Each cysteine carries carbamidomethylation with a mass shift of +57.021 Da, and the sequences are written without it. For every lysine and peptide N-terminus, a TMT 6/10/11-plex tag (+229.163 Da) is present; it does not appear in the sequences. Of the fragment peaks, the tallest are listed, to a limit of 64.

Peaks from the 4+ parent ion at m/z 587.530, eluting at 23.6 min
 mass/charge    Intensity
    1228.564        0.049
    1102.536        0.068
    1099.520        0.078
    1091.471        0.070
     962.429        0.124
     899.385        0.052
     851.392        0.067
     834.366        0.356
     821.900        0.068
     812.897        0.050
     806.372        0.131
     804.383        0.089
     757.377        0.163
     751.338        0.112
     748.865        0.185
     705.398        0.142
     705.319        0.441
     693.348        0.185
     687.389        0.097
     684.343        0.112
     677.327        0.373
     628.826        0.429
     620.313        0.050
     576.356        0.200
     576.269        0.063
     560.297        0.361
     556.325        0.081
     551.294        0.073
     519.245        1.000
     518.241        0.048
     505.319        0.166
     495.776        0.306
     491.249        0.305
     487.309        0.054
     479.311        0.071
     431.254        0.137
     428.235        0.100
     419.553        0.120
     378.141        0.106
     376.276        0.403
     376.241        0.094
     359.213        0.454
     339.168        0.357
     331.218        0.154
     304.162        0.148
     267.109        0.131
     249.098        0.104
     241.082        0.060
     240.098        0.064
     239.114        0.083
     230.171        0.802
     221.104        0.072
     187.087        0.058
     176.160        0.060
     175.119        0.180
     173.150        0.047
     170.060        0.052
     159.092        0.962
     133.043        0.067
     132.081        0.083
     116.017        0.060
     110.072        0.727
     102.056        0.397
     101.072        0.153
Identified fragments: Q immonium = 101.07, E immonium = 102.06, H immonium = 110.07, C(cam) immonium = 133.04, W immonium = 159.09, whole tag = 230.17, int. EH-CO = 239.11, int. EH-H2O = 249.10, int. EH = 267.11, a1 = 331.22, b1 = 359.21, y1 = 376.28, y8(3+) = 419.55, y5(2+) = 431.25, y2-H2O = 487.31, a2 = 491.25, y6(2+) = 495.78, y2 = 505.32, b2 = 519.25, y7-H2O(2+) = 551.29, y7(2+) = 560.30, y3 = 576.36, y8-NH3(2+) = 620.31, y8(2+) = 628.83, a3 = 677.33, y9-H2O(2+) = 684.34, y4-H2O = 687.39, y9(2+) = 693.35, b3 = 705.32, y4 = 705.40, y10-NH3(2+) = 748.87, y10(2+) = 757.38, a4 = 806.37, y11-H2O(2+) = 812.90, y11(2+) = 821.90, b4 = 834.37, b5 = 962.43, b6 = 1091.47
Match: ECWEQEHEEREAEK
Estimated probability: 90%
Modifications: only the fixed ones | Chemical formula: C93[13C]8H153N25[15N]2O35S | Backbone bonds with an ion: 13 of 13 | Species: Mus musculus | Observed mass: 2346.091 Da

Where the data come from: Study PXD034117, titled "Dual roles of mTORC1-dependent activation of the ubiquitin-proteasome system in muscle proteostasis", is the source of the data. Biological source: Mus musculus. The sample: material: skeletal muscle. The protease here was trypsin. Measured on Q Exactive HF.